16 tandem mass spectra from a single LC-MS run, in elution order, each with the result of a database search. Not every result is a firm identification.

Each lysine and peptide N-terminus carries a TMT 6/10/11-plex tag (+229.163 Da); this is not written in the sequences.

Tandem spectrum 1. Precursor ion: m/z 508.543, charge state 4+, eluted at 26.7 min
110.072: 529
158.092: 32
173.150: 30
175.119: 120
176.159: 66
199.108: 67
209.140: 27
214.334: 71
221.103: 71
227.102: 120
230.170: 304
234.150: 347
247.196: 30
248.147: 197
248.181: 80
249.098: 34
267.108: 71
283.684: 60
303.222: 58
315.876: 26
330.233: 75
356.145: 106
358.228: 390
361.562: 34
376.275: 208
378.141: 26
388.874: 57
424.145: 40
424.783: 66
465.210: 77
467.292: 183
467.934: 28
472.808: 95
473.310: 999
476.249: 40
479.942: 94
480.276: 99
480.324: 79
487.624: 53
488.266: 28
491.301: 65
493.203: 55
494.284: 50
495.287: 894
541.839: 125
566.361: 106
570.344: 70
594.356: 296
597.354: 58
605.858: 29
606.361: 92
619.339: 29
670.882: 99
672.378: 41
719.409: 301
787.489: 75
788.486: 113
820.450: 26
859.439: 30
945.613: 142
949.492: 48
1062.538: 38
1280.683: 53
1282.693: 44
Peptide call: QHVPEEHPKDK [confident, 99%]
Intensity explained: 75%
Organism: Equus caballus
Observed mass: 2030.143 Da
Peak identities: imm(H) (110.072), int. PE-CO (199.108), int. PE (227.102), intact tag (230.170), b2++ (248.147), int. EH-H2O (249.098), int. EH (267.108), y4+++ (315.876), a1 (330.233), int. PEE (356.145), b1 (358.228), y5+++ (361.562), y1 (376.275), y3++ (424.783), a2 (467.292), y4++ (473.310), y8+++ (479.942), y8+++ isotope (480.276), y2 (491.301), int. PEEH (493.203), b2 (495.287), y5++ (541.839), a3 (566.361), int. PKD (570.344), b3 (594.356), y6-H2O++ (597.354), y6++ (606.361), y7++ (670.882), y8++ (719.409), b5 (820.450), y4 (945.613), b6 (949.492)

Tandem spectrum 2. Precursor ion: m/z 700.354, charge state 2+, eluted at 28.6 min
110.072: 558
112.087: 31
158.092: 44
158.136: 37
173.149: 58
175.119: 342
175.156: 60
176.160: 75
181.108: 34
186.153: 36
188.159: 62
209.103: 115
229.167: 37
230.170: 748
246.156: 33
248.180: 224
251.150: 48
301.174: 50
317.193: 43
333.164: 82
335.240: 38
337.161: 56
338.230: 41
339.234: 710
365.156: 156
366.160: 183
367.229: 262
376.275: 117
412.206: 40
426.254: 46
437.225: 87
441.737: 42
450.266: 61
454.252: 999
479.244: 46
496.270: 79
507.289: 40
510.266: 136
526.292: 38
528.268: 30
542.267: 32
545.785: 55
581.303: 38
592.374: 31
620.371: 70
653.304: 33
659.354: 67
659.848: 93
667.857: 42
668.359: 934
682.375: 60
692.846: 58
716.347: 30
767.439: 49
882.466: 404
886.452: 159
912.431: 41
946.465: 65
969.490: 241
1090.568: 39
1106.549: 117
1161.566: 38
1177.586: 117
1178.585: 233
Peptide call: HM(+15.99)GLFDHAAR [confident, 99%]
Intensity explained: 67%
Observed mass: 1398.693 Da
Peak identities: imm(H) (110.072), imm(R-NH3) (112.087), y1-NH3 (158.092), y1 (175.119), intact tag (230.170), y2 (246.156), y3 (317.193), a1 (339.234), b1 (367.229), y4-NH3 (437.225), b2-CH4SO (450.266), y4 (454.252), b3-CH4SO (507.289), b7++ (542.267), b4-CH4SO (620.371), precursor-CH4SO++ (668.359), y6 (716.347), b5-CH4SO (767.439), b6-CH4SO (882.466), y8 (886.452), b6 (946.465), y9-CH4SO (969.490), b8-CH4SO (1090.568)

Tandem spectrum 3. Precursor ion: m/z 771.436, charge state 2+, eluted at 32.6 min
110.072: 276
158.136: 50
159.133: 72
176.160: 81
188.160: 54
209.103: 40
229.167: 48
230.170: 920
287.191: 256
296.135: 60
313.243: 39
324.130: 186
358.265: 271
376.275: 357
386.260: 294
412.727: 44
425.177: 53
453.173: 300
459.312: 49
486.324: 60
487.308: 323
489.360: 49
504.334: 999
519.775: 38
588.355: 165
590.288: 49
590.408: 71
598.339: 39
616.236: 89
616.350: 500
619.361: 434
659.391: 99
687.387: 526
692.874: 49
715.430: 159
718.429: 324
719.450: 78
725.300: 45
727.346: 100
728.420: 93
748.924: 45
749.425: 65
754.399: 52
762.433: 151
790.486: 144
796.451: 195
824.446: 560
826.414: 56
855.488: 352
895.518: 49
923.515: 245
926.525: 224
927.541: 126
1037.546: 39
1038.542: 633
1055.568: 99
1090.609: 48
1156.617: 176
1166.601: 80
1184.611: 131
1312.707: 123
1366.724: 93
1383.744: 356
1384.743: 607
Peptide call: ETEEHPTIK [leaning, 65%]; or RGGGGGFGYQK [doubtful, 5%]
Observed mass: 1540.857 Da
Peak identities for the leading candidate: imm(H) (110.072), intact tag (230.170), y1-H2O (358.265), y1 (376.275), y2 (489.360), y3 (590.408), precursor-H2O++ (762.433), b8 (1166.601)

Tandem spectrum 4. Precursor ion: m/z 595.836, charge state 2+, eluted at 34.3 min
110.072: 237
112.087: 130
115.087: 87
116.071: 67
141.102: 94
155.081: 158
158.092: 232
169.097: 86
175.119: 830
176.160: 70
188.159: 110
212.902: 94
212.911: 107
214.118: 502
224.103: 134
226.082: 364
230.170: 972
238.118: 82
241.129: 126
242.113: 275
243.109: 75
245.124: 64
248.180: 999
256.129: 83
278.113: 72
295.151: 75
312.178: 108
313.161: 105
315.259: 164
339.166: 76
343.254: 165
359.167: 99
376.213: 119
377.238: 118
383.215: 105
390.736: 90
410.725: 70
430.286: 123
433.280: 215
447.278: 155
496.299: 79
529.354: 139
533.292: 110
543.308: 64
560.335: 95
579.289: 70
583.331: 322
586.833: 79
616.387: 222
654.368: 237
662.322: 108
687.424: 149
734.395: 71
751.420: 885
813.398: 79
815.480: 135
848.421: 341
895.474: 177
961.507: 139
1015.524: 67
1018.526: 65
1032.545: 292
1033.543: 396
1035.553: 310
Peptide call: LSVSAQNSR [confident, 99%]
Intensity explained: 32%
Organism: Equus caballus
Observed mass: 1189.657 Da
Peak identities: imm(R-NH3) (112.087), y1-NH3 (158.092), y1 (175.119), intact tag (230.170), y2-NH3 (245.124), a1 (315.259), b1 (343.254), y3-NH3 (359.167), b2 (430.286), b3 (529.354), precursor-H2O++ (586.833), b4 (616.387), y6 (662.322), b5 (687.424), b6 (815.480), y8 (848.421)

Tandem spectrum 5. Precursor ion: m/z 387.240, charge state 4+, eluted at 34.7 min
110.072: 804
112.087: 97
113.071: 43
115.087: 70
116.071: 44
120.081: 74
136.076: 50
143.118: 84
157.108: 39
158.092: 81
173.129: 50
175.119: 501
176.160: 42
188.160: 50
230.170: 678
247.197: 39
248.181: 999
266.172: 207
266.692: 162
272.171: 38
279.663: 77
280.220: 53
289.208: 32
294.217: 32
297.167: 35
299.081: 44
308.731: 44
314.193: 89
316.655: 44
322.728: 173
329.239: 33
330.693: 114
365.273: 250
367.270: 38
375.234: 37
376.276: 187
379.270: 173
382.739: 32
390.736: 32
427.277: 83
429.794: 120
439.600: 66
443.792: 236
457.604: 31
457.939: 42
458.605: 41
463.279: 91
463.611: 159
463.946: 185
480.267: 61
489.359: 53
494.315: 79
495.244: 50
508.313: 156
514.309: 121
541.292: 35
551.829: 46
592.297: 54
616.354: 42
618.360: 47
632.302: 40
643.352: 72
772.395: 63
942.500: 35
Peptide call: KGIEESLRR [confident, 99%]
Intensity explained: 40%
Observed mass: 1544.931 Da
Peak identities: imm(R-NH3) (112.087), y1-H2O (157.108), y1-NH3 (158.092), y1 (175.119), intact tag (230.170), y4++ (266.172), b1++ (294.217), y2-NH3 (314.193), b2++ (322.728), y5++ (330.693), b3++ (379.270), precursor-H2O++++ (382.739), y3-NH3 (427.277), b4++ (443.792), y8++ (480.267), b5++ (508.313), y4-NH3 (514.309), b6++ (551.829), y5-NH3 (643.352), y6-NH3 (772.395), y8-NH3 (942.500)

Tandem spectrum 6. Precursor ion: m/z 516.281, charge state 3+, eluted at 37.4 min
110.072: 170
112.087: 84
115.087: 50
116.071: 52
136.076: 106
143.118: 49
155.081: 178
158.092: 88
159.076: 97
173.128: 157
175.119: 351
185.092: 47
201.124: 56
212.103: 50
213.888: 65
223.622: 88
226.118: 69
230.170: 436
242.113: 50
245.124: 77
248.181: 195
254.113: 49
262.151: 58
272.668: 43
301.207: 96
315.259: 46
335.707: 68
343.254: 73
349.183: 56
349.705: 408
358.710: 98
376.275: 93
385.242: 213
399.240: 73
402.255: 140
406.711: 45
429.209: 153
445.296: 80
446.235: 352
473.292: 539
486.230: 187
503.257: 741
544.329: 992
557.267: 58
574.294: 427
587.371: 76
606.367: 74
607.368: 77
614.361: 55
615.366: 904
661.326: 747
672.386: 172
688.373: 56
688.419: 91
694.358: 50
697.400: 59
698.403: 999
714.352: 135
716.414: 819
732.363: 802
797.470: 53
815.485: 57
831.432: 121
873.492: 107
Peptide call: ATAAATVASAGPSSR [confident, 99%]
Intensity explained: 80%
Organism: Equus caballus
Observed mass: 1545.821 Da
Peak identities: imm(R-NH3) (112.087), int. GP (155.081), y1-NH3 (158.092), int. AS (159.076), int. TV-CO (173.128), y1 (175.119), int. PS (185.092), int. TV (201.124), y4++ (223.622), int. AGP (226.118), intact tag (230.170), int. GPS (242.113), y2-NH3 (245.124), y2 (262.151), b1 (301.207), y3 (349.183), b2 (402.255), y4-NH3 (429.209), a3 (445.296), y4 (446.235), b3 (473.292), y5-NH3 (486.230), y5 (503.257), b4 (544.329), y6-NH3 (557.267), y6 (574.294), a5 (587.371), b5 (615.366), y7 (661.326), a6 (688.419), b6-H2O (698.403), y8-H2O (714.352), b6 (716.414), y8 (732.363), b7-H2O (797.470), b7 (815.485), y9 (831.432)

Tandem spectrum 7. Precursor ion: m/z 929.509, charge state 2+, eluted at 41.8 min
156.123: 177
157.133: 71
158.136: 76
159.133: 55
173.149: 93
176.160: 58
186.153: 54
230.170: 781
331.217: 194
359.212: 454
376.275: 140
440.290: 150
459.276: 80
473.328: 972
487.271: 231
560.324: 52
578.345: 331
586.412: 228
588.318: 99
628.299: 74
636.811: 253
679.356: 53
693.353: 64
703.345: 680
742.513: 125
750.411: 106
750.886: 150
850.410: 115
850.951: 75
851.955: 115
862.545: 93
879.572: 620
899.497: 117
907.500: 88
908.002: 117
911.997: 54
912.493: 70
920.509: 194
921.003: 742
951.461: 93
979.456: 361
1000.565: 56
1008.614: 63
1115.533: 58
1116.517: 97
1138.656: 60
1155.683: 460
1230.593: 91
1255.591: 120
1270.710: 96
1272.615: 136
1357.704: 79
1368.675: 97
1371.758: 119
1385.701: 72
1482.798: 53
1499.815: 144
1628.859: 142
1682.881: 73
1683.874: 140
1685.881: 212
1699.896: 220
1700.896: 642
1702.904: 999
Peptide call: EQTDFEHRIPK [confident, 99%]
Intensity explained: 68%
Organism: Equus caballus
Observed mass: 1857.003 Da
Peak identities: intact tag (230.170), a1 (331.217), b1 (359.212), y1 (376.275), y5++ (440.290), a2 (459.276), y2 (473.328), b2 (487.271), a3 (560.324), y7++ (578.345), y3 (586.412), b3 (588.318), b8-NH3++ (628.299), b8++ (636.811), b9++ (693.353), b4 (703.345), y4 (742.513), y10++ (750.411), b5 (850.410), y5-NH3 (862.545), y5 (879.572), precursor-H2O++ (920.509), precursor-NH3++ (921.003), a6 (951.461), b6 (979.456), y6 (1008.614), b7 (1116.517), y7-NH3 (1138.656), y7 (1155.683), b8-NH3 (1255.591), y8 (1270.710), b8 (1272.615), a9 (1357.704), b9-NH3 (1368.675), y9 (1371.758), b9 (1385.701), y10 (1499.815)

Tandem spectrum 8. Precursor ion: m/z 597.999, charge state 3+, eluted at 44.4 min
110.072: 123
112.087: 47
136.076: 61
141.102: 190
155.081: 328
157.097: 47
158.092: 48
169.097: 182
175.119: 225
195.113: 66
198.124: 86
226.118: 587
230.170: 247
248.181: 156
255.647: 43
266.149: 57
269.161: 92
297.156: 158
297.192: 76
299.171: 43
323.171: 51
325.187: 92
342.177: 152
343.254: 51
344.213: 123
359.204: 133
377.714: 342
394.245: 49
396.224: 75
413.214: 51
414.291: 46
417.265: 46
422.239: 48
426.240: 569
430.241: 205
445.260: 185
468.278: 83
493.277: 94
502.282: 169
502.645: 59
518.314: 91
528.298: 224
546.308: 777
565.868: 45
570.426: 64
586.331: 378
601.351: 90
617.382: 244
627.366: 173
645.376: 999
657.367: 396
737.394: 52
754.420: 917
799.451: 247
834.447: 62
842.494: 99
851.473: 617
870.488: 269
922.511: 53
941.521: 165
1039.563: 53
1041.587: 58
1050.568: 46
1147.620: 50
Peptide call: NTTVPGAAPPAGVAPSR [confident, 99%]
Intensity explained: 88%
Organism: Equus caballus
Observed mass: 1790.975 Da
Peak identities: imm(R-NH3) (112.087), int. AP-CO (141.102), int. PG (155.081), int. GV (157.097), y1-NH3 (158.092), int. AP (169.097), y1 (175.119), int. PP (195.113), int. PGA (226.118), intact tag (230.170), int. APP (266.149), int. PGAA (297.156), int. AGVA (299.171), int. PPAG (323.171), int. VPGA (325.187), y3-NH3 (342.177), b1 (344.213), y3 (359.204), y8++ (377.714), int. PAGVA (396.224), y4-NH3 (413.214), a2 (417.265), int. PPAGV (422.239), y9++ (426.240), y4 (430.241), b2 (445.260), int. PPAGVA (493.277), a3 (518.314), b3-H2O (528.298), b3 (546.308), y6 (586.331), a4 (617.382), b4-H2O (627.366), b4 (645.376), y7 (657.367), y8-NH3 (737.394), y8 (754.420), b6 (799.451), y9-NH3 (834.447), a7 (842.494), y9 (851.473), b7 (870.488), y10 (922.511), b8 (941.521), y12 (1050.568), y13 (1147.620)

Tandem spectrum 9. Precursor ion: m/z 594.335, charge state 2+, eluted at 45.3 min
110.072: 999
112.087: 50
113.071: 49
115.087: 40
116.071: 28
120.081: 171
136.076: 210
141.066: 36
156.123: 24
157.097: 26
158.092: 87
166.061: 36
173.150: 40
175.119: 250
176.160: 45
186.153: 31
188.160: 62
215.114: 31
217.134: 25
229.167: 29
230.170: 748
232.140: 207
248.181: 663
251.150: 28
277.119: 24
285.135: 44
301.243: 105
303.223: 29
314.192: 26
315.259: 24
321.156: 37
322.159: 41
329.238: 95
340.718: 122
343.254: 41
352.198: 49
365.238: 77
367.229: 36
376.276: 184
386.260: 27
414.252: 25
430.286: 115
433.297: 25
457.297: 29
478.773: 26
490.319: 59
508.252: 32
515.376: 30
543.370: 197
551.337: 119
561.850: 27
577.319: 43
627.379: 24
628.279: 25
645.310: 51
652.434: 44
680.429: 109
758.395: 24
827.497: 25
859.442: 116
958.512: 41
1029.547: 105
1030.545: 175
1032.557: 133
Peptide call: VTLHFEGR [confident, 99%]
Intensity explained: 59%
Organism: Equus caballus
Observed mass: 1186.655 Da
Peak identities: imm(H) (110.072), imm(R-NH3) (112.087), imm(F) (120.081), y1-NH3 (158.092), y1 (175.119), y2-NH3 (215.114), intact tag (230.170), y2 (232.140), int. LH (251.150), int. FE (277.119), int. HF (285.135), a1 (301.243), b1 (329.238), b4++ (340.718), int. TLH (352.198), b5++ (414.252), b2 (430.286), b6++ (478.773), y4 (508.252), a3 (515.376), b3 (543.370), y5-NH3 (628.279), y5 (645.310), a4 (652.434), b4 (680.429), y6 (758.395), b5 (827.497), y7 (859.442)

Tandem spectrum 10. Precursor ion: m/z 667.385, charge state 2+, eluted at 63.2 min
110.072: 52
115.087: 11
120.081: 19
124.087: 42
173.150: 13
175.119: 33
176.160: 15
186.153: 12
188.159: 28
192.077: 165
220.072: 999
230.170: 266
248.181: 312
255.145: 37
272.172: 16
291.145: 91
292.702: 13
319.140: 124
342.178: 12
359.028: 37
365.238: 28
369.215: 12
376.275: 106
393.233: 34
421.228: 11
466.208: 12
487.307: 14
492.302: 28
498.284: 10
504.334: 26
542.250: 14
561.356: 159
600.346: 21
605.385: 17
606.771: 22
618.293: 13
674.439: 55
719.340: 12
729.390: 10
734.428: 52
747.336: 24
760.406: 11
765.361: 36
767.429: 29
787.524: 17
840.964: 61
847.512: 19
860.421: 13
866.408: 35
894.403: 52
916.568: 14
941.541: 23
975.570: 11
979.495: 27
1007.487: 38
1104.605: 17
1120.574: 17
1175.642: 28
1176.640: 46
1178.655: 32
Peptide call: IEQETQK [leaning, 70%]; or EQELTQK [doubtful, 15%]
Observed mass: 1332.755 Da
Peak identities for the leading candidate: intact tag (230.170), y1 (376.275), y2-NH3 (487.307), y2 (504.334), b3 (600.346), y3 (605.385), b4 (729.390), y4 (734.428)

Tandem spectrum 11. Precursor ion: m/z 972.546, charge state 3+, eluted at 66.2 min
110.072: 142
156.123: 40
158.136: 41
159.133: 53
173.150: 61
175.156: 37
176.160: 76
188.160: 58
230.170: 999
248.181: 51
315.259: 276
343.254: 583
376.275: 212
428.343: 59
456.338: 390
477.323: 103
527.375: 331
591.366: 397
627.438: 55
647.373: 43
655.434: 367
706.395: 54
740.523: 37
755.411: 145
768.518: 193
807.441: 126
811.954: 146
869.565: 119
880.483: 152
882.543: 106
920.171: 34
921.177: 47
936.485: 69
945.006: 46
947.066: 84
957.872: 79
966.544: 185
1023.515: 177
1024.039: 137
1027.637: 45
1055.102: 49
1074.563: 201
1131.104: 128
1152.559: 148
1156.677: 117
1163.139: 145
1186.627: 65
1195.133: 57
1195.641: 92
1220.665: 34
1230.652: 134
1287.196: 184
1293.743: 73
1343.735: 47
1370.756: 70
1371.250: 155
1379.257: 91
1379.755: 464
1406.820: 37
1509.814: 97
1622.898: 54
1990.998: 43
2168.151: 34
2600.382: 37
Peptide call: ILAQITGTEHLKESETDNTK [confident, 99%]
Intensity explained: 83%
Organism: Equus caballus
Observed mass: 2914.616 Da
Peak identities: imm(H) (110.072), intact tag (230.170), a1 (315.259), b1 (343.254), y1 (376.275), a2 (428.343), b2 (456.338), y2 (477.323), b3 (527.375), y3 (591.366), a4 (627.438), b10++ (647.373), b4 (655.434), y4 (706.395), a5 (740.523), y9++ (755.411), b5 (768.518), y5 (807.441), y10++ (811.954), b6 (869.565), y11++ (880.483), b12++ (882.543), y6 (936.485), y12++ (945.006), b13++ (947.066), precursor-H2O+++ (966.544), y7 (1023.515), y14++ (1024.039), b8 (1027.637), b15++ (1055.102), y15++ (1074.563), y16++ (1131.104), y8 (1152.559), b9 (1156.677), b17++ (1163.139), y17-NH3++ (1186.627), y17++ (1195.133), y17++ isotope (1195.641), y18++ (1230.652), y19++ (1287.196), b10 (1293.743), b11 (1406.820), y9 (1509.814), y10 (1622.898)

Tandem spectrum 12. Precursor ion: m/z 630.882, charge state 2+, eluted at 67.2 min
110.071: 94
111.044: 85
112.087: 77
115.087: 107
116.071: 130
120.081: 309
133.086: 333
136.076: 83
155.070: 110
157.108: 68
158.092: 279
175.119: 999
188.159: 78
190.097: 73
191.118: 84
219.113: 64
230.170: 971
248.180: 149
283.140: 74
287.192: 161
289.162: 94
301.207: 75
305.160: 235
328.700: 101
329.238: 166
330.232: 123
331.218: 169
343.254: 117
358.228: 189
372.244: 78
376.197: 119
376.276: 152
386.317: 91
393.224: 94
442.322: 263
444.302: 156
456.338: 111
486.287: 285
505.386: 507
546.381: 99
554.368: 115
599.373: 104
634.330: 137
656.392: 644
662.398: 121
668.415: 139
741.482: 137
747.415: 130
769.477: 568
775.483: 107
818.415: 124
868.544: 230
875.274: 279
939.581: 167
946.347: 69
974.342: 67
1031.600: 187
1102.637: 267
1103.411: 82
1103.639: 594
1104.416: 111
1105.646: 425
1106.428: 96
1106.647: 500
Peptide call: GAQLGLVAFR [confident, 99%]
Intensity explained: 46%
Organism: Equus caballus
Observed mass: 1259.749 Da
Peak identities: imm(R-NH3) (112.087), imm(F) (120.081), y1-H2O (157.108), y1-NH3 (158.092), y1 (175.119), intact tag (230.170), b1 (287.192), y2-NH3 (305.160), a2 (330.232), b2 (358.228), y3-NH3 (376.197), y3 (393.224), b3 (486.287), b4 (599.373), b5 (656.392), y6 (662.398), a6 (741.482), b6 (769.477), y7 (775.483), b7 (868.544), b8 (939.581)

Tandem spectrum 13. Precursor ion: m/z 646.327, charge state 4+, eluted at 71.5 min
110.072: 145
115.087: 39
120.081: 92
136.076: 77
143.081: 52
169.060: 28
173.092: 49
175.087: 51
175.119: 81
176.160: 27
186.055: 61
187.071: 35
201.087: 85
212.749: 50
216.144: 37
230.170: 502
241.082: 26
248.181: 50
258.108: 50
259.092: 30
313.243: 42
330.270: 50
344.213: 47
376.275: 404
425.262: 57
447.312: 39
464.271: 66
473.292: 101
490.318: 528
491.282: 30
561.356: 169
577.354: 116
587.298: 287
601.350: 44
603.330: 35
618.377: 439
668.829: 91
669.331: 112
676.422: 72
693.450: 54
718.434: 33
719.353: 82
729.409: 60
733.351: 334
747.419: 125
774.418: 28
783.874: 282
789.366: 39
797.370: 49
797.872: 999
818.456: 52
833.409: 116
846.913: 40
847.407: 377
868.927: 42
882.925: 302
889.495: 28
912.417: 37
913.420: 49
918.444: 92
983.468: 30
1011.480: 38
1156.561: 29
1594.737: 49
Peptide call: NFFTRYDYEEVAAEGANK [confident, 99%]
Intensity explained: 76%
Organism: Equus caballus
Observed mass: 2581.279 Da
Peak identities: int. AA-CO (115.087), imm(F) (120.081), imm(Y) (136.076), int. AA (143.081), int. EG-H2O (169.060), int. AE-CO (173.092), int. EG (187.071), int. AE (201.087), intact tag (230.170), int. EE-H2O (241.082), int. AEG (258.108), int. EE (259.092), b1 (344.213), y1 (376.275), y2-NH3 (473.292), y2 (490.318), b2 (491.282), y3 (561.356), b7++ (587.298), y4-NH3 (601.350), y4 (618.377), b8++ (668.829), b8++ isotope (669.331), y5-H2O (729.409), b9++ (733.351), y5 (747.419), b10-NH3++ (789.366), b10++ (797.872), y6 (818.456), b11++ (847.407), b12++ (882.925), y7 (889.495), b13++ (918.444), b15++ (1011.480), b7-NH3 (1156.561), b10 (1594.737)

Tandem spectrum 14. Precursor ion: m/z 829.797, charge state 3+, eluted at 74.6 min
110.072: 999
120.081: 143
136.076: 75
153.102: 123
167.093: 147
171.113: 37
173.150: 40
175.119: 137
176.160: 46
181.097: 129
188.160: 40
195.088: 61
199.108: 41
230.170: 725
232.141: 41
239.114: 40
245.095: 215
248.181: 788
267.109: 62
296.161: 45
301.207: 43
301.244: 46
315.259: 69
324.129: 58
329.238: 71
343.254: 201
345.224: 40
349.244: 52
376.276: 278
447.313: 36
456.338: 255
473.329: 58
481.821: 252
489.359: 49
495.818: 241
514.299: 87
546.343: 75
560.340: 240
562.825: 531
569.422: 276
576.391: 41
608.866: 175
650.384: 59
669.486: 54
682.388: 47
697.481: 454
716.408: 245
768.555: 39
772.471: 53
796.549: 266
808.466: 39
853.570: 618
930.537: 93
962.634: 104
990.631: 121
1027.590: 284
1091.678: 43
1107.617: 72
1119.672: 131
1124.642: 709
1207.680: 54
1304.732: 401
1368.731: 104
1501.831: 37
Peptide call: LLIQVGHEPM(+15.99)PPTIGTNVLGR [confident, 99%]
Intensity explained: 78%
Organism: Equus caballus
Observed mass: 2486.369 Da
Peak identities: imm(H) (110.072), int. GH-CO (167.093), int. IG (171.113), y1 (175.119), int. PT-H2O (181.097), int. GH (195.088), int. PT (199.108), intact tag (230.170), y2 (232.141), int. HE-CO (239.114), int. PM(+15.99) (245.095), int. HE (267.109), int. PPT (296.161), a1 (315.259), int. GHE (324.129), b1 (343.254), y3 (345.224), b2 (456.338), b7++ (495.818), y10++ (514.299), b8++ (560.340), y11++ (562.825), b3 (569.422), b9++ (608.866), a4 (669.486), b10++ (682.388), b4 (697.481), y7 (716.408), a5 (768.555), b5 (796.549), precursor-CH4SO+++ (808.466), b6 (853.570), y9 (930.537), a7 (962.634), b7 (990.631), y10 (1027.590), a8 (1091.678), y11-NH3 (1107.617), b8 (1119.672), y11 (1124.642), y12-CH4SO (1207.680), y13-CH4SO (1304.732), y13 (1368.731)

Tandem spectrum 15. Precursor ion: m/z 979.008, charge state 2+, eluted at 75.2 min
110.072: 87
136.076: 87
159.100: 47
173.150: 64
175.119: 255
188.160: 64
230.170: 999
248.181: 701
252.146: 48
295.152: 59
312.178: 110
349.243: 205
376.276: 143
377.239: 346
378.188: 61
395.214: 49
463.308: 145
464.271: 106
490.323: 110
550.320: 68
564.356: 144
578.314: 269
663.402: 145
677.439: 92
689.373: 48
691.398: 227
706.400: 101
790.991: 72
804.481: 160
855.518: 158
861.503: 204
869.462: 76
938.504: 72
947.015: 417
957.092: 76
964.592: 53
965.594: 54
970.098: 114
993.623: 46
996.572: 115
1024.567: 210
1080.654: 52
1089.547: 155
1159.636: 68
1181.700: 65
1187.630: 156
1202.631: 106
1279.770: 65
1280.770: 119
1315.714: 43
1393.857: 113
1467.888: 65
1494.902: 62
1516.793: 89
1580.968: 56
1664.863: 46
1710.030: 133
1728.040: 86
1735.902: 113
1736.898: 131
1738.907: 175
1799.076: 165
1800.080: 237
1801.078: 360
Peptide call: FSNLLGYYPTIM(+15.99)HR [confident, 99%]
Intensity explained: 53%
Observed mass: 1956.001 Da
Peak identities: imm(H) (110.072), imm(Y) (136.076), y1 (175.119), intact tag (230.170), y2-NH3 (295.152), y2 (312.178), a1 (349.243), b1 (377.239), y3-CH4SO (395.214), b2 (464.271), a3 (550.320), b3 (578.314), a4 (663.402), b4 (691.398), y6-CH4SO (706.400), b5 (804.481), b6 (861.503), y7-CH4SO (869.462), precursor-CH4SO++ (947.015), a7 (996.572), b7 (1024.567), y9-CH4SO (1089.547), a8 (1159.636), b8 (1187.630), y10-CH4SO (1202.631), y11-CH4SO (1315.714), y13-CH4SO (1516.793)

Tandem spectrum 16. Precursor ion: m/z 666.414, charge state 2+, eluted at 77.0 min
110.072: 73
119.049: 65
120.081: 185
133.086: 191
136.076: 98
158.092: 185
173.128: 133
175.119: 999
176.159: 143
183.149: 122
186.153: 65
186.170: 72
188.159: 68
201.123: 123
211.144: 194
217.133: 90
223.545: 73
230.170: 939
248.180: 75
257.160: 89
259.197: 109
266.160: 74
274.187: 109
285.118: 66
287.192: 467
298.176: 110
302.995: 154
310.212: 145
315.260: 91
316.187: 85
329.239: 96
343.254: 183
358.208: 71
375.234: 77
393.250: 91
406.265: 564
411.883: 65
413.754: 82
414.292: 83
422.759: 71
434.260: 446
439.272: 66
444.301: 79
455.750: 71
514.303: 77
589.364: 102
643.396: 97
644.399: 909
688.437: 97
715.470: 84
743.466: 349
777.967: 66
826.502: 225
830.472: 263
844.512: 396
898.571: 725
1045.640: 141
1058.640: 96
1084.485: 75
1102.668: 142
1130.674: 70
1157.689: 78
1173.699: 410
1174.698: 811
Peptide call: GFPLVTITVR [confident, 99%]
Intensity explained: 65%
Organism: Equus caballus
Observed mass: 1330.813 Da
Peak identities: imm(F) (120.081), y1-NH3 (158.092), int. VT-CO (173.128), y1 (175.119), int. PL-CO (183.149), int. VT (201.123), int. PL (211.144), intact tag (230.170), y2-NH3 (257.160), a1 (259.197), y2 (274.187), b1 (287.192), int. TIT-H2O (298.176), int. PLV (310.212), int. TIT (316.187), y3-NH3 (358.208), y3 (375.234), a2 (406.265), b2 (434.260), y5 (589.364), b4 (644.399), y6 (688.437), a5 (715.470), b5 (743.466), b6-H2O (826.502), b6 (844.512), y8 (898.571), y9 (1045.640), b8 (1058.640)

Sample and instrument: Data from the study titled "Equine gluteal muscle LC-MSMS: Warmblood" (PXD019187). The analysed material came from Equus caballus. Experimental condition: strain: Warmblood; material: gluteus medius muscle; mixed groups: myofibrillar myopathy and control horses in one TMT10 set; extract: RIPA buffer protein extract, tryptic peptides. The enzyme used for digestion was trypsin. Tandem mass spectra were obtained on Q Exactive HF.